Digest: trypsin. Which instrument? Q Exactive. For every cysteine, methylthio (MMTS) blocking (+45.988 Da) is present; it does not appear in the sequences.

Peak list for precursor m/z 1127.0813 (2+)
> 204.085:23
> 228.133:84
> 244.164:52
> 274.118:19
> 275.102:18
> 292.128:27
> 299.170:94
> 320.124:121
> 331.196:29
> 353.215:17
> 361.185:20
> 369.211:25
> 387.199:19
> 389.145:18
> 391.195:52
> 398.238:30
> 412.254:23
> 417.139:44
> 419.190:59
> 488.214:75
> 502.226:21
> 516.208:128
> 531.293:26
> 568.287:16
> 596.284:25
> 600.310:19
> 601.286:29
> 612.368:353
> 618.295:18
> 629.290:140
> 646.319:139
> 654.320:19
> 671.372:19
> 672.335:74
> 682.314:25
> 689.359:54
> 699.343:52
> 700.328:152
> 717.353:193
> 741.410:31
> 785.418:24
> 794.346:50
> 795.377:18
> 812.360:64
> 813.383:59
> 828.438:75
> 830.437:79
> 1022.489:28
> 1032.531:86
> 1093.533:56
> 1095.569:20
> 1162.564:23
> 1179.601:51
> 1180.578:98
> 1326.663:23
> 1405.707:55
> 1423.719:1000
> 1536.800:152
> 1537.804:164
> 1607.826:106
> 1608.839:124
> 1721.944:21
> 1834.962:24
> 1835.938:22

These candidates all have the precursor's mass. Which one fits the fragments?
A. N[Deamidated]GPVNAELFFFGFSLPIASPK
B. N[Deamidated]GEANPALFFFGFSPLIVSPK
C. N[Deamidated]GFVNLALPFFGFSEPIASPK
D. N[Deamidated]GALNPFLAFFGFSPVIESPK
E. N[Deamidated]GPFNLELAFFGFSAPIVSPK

C = N[Deamidated]GFVNLALPFFGFSEPIASPK.

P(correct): 90%
Ions assigned:
228.133  internal-NL
244.164  y2
292.128  a3
299.170  internal-NLA
320.124  b3
331.196  y3
361.185  internal-FVN
369.211  internal-PIAS
391.195  a4
398.238  internal-VNLA
412.254  internal-NLAL
419.190  b4
516.208  b5-17
596.284  internal-PFFGF
612.368  y6
629.290  b6-17
646.319  b6
689.359  a7
699.343  b7-18
700.328  b7-17
717.353  b7
741.410  y7
828.438  y8
830.437  b8
1032.531  y10
1162.564  y11-17
1179.601  y11
1326.663  y12
1405.707  y13-18
1423.719  y13
1536.800  y14
1537.804  y14 M+1
1607.826  y15
1608.839  y15 M+1
1834.962  y17